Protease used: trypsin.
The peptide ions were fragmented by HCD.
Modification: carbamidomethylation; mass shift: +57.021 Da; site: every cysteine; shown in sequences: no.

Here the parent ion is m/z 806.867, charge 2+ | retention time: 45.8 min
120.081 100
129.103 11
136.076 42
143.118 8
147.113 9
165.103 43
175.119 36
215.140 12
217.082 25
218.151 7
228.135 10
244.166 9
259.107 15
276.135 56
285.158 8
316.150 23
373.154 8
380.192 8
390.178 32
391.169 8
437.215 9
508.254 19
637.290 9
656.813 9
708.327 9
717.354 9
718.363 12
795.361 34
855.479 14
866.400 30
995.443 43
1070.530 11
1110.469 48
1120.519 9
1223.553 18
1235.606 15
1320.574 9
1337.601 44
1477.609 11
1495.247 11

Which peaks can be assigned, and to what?
ion	m/z
imm. F	120.081
y1	175.119
NL internal	228.135
b2-NH3	259.107
b2	276.135
b3-NH3	373.154
b3	390.178
y3	437.215
y4	508.254
y5	637.290
y6	708.327
y7	795.361
y8	866.400
y9	995.443
y10	1110.469
y11	1223.553
y12-NH3	1320.574
y12	1337.601

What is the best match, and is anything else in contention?
FQNLDEASAEAFDR (very high)

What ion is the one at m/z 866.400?
m/z: 866.400 | Ion: y8 | Description: the last 8 residues (ASAEAFDR), charge 1+

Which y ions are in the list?
y1, y3, y4, y5, y6, y7, y8, y9, y10, y11 and y12.

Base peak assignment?
mz=120.081; ion=imm. F; description=the immonium ion of phenylalanine

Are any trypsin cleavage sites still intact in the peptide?
It has none.